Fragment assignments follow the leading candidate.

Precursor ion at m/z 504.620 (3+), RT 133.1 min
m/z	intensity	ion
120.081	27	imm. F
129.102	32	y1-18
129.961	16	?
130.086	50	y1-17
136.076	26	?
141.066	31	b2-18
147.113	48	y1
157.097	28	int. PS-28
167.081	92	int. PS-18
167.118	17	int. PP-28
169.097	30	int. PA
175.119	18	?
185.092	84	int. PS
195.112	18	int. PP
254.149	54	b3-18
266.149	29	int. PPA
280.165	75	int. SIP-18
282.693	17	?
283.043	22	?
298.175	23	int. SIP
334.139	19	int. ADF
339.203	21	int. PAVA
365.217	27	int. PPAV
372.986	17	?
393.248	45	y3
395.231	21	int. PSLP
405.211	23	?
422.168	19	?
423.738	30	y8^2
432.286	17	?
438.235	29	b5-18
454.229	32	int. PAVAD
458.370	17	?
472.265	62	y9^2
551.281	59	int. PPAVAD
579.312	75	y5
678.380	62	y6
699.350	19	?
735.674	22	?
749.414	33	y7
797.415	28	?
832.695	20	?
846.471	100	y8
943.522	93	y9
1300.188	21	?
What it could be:
1. ASIPSLPPAVADFVK - 0.99
Chemical formula: C71H114N16O20; Bonds covered: 7 of 14; Protein match: phosphoenolpyruvate carboxykinase (GTP) (LOC115570473, A0A671VR66); Species: Sparus aurata; Observed mass: 1510.838 Da

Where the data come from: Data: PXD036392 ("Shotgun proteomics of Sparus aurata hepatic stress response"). Derived from Sparus aurata. Experimental condition: material: liver; trial: net handling; time: 45 days. Protease: trypsin. The spectra were recorded on Q Exactive.